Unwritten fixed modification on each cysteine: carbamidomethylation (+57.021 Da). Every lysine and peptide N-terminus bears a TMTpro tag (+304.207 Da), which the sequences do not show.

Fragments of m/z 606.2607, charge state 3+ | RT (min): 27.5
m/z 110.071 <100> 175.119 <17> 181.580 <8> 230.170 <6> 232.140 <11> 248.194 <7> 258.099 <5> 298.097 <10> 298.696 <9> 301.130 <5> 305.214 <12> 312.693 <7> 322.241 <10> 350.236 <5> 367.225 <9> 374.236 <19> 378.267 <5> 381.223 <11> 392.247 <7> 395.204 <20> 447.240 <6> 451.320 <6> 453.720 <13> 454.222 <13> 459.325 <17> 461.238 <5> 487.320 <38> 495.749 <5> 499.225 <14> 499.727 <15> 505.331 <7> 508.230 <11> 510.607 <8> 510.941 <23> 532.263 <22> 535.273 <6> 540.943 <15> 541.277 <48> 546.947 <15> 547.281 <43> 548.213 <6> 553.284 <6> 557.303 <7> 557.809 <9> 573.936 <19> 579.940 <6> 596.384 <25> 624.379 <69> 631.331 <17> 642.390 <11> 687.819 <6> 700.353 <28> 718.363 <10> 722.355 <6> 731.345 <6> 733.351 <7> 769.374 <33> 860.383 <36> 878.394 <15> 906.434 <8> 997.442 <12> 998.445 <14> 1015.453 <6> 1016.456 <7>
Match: S(+79.97)LHHCS(+79.97)VHYGR - near certain
Monoisotopic mass: 1815.7602 Da | Mass error: +0.0 ppm | Backbone bonds with an ion: 6 of 10 | From protein: Inactive rhomboid protein 2 (Rhbdf2, Q80WQ6) | Organism: Mus musculus | Precursor neutral mass: 1815.760 Da | Stretches of unproven order: S1-H3, H4-S6
Interpreted peaks: y1 = 175.12, y2 = 232.14, y3 = 395.20, y4 = 532.26, y5 = 631.33, y8++ = 548.21, b3 = 722.36, y6-H3PO4 = 700.35, y7-H3PO4 = 860.38, y8-H3PO4 = 997.44, y8-H3PO4++ = 499.23, b2-H3PO4 = 487.32, b3-H3PO4 = 624.38, b3-H3PO4++ = 312.69, b4-H3PO4++ = 381.22, b5-H3PO4++ = 461.24, a2 = 557.30, int(HC) = 298.10, int(HY) = 301.13, imm. H = 110.07, cleaved tag = 305.21, y8-H3PO4++ isotope = 499.73, y8-H3PO4 isotope = 998.45

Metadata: Organism of origin: Mus musculus. Experimental condition: material: bone marrow-derived macrophages. Protease for the digest: trypsin. The spectra come from Orbitrap Eclipse, and fragmentation was by HCD.